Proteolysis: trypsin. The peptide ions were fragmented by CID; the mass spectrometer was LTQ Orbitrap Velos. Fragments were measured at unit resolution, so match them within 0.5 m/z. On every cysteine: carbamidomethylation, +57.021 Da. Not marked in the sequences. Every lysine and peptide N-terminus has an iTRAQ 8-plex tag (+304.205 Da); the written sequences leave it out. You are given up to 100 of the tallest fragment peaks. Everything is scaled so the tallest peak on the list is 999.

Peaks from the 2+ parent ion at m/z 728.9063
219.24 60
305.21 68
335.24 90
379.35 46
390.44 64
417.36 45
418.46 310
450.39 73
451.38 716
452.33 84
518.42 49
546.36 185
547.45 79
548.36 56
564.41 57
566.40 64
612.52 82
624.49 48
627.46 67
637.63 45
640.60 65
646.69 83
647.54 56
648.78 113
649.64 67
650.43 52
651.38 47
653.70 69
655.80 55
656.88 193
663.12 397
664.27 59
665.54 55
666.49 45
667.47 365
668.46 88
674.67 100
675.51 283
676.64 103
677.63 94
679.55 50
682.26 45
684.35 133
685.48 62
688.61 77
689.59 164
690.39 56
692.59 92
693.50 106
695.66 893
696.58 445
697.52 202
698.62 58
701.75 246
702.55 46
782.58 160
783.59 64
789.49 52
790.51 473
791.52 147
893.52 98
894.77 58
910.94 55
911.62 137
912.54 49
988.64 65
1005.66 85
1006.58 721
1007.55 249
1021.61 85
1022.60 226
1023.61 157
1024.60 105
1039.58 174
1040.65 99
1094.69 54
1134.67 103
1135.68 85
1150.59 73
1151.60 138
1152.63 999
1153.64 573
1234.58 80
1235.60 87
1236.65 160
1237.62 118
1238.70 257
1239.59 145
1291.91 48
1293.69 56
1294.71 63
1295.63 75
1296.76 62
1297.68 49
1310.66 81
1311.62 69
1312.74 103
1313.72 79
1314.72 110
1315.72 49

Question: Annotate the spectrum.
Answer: a1 (390.44); b1 (418.46); y1 (451.38); y1 isotope (452.33); a2 (518.42); b2 (546.36); b2 isotope (547.45); y2 (566.40); y3 (667.47); y3 isotope (668.46); b3 (675.51); b3 isotope (676.64); y4 (782.58); y4 isotope (783.59); b4 (790.51); b4 isotope (791.52); y5-H2O (893.52); y5 (911.62); y5 isotope (912.54); b6-H2O (988.64); b6 (1006.58); b6 isotope (1007.55); y6-H2O (1021.61); y6-NH3 (1022.60); y6-NH3 isotope (1023.61); y6 (1039.58); y6 isotope (1040.65)

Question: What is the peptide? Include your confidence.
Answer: LQEDTDK
Probability: 99%

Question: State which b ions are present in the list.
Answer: b1, b2, b3, b4 and b6.